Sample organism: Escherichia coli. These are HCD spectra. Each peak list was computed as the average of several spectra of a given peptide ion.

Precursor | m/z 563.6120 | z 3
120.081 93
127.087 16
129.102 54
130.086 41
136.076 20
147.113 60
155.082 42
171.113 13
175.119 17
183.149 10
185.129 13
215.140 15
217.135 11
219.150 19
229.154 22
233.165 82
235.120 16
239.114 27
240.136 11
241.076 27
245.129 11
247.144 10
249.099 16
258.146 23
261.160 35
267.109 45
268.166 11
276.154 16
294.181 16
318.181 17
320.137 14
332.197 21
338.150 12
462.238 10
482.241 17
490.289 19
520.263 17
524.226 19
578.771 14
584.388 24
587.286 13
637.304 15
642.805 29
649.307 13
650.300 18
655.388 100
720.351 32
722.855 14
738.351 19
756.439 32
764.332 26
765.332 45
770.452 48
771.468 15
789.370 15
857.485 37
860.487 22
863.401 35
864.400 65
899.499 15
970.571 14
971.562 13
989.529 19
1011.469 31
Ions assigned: y1 (147.113) | y5 (584.388) | y7 (770.452) | y8 (899.499) | y13(2+) (722.855) | y13(3+) (482.241) | b2 (245.129) | y1-H2O (129.102) | y1-NH3 (130.086) | a2 (217.135) | Imm-F (120.081) | y7 iso1 (771.468)
Best hit: FPHCFSAEGEARPLK (0.90)
Mods: none
Formula: C76H113N21O21S
Calculated monoisotopic mass: 1687.8141 Da
Matched intensity: 24%
Cleavages seen: 5 of 14
Source protein: RNA chaperone ProQ (proQ, P45577)
Protein positions: 21-35